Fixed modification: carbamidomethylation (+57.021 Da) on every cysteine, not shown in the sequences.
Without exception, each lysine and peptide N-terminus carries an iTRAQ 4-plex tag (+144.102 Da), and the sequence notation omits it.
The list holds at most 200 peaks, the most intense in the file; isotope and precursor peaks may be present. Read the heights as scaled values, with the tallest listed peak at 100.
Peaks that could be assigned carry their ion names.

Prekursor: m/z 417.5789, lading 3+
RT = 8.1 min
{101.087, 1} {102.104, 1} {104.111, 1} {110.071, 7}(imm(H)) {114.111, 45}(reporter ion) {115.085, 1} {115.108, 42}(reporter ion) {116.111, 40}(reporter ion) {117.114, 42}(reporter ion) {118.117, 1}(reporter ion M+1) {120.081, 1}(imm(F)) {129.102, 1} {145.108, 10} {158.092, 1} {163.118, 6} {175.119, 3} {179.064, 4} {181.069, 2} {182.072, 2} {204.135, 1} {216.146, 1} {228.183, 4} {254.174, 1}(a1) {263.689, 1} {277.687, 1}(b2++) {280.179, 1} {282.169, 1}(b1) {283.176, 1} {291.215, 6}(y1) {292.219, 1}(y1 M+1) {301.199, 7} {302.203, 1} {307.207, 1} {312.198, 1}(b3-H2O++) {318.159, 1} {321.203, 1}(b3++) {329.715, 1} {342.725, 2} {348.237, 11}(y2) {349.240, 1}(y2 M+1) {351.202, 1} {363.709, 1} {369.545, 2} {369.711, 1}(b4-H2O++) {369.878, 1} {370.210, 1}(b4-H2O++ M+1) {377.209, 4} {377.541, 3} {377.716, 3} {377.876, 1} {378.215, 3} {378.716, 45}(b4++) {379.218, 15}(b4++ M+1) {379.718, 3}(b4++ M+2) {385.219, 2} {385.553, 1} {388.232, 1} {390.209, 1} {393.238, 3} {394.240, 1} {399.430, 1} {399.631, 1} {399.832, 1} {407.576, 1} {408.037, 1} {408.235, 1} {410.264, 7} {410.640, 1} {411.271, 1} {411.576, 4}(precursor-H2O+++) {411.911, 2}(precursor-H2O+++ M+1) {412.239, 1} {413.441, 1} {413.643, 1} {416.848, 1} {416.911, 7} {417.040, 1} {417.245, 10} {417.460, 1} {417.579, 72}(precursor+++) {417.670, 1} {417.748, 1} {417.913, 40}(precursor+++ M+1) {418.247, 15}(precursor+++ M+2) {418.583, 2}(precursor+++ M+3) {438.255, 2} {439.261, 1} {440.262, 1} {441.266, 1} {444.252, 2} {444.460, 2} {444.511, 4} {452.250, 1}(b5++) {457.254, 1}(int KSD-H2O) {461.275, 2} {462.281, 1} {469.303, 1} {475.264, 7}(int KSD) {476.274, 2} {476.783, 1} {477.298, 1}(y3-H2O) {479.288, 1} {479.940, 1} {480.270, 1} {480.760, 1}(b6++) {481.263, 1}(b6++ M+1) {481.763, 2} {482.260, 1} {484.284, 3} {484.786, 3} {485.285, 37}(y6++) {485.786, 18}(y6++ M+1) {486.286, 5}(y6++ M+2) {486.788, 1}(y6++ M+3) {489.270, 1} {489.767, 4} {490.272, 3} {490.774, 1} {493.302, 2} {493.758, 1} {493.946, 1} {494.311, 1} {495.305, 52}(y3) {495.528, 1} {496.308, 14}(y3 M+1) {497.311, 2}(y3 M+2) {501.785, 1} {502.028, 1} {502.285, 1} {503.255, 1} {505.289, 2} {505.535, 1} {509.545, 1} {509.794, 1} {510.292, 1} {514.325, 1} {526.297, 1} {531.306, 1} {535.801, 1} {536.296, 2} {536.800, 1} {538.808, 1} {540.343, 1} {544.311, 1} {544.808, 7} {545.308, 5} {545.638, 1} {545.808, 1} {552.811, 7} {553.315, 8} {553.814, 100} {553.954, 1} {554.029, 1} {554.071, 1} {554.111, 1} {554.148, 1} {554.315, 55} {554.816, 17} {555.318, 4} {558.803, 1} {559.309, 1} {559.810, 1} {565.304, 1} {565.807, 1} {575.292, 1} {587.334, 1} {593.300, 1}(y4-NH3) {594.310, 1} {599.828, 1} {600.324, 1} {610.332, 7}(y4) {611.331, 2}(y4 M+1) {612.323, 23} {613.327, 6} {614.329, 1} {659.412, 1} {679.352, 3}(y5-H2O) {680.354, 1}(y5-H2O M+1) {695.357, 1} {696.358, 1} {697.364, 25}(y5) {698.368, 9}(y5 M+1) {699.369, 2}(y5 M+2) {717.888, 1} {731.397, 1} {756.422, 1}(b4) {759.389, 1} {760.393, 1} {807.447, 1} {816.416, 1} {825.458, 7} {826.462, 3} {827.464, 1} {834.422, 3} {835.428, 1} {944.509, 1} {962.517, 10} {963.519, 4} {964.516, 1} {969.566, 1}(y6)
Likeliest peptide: HKSDFGK
Confidence: firm, 99%
Precursor neutral mass: 1249.715 Da

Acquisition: The sample is from Homo sapiens. Sample conditions: strain: HCT116; material: cells; health: colorectal cancer; itraq mix: metastatic clone (116, 117) vs non-metastatic parent clone (114, 115). Digestion was done with trypsin. Spectrometer: LTQ Orbitrap Velos.